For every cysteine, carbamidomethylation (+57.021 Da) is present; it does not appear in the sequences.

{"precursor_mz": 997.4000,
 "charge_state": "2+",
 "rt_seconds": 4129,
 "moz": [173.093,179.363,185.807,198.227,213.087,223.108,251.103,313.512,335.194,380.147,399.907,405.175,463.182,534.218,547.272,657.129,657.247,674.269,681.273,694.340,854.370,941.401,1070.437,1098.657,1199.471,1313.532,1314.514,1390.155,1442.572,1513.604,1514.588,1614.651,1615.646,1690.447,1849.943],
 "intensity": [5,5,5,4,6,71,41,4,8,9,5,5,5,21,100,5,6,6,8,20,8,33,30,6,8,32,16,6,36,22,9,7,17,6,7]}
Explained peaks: 335.194 is y3 +STK, 547.272 is y5 +PD, 694.340 is y6 +F, 854.370 is y7 +C, 941.401 is y8 +S, 1070.437 is y9 +E, 1199.471 is y10 +E, 1313.532 is y11 +N, 1442.572 is y12 +E, 1513.604 is y13 +A, 1614.651 is y14 +T, 251.103 is b2 +SY, 380.147 is b3 +E, 681.273 is b6 +TAE, 463.182 is b4-H2O, 534.218 is b5-H2O, 223.108 is a2, 173.093 is int(TA), 213.087 is int(PD)
Call: SYETAENEESCFPDSTK - 99%
Matched intensity: 81%
Cleavages seen: 12 of 16
Observed mass: 1992.785 Da
Order taken from the database: S1-Y2, P13-D14, S15-K17

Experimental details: Source organism: Homo sapiens. Recorded for this sample: strain: MCF7; material: cell line. Enzyme used for proteolysis: trypsin. Fragmented by HCD.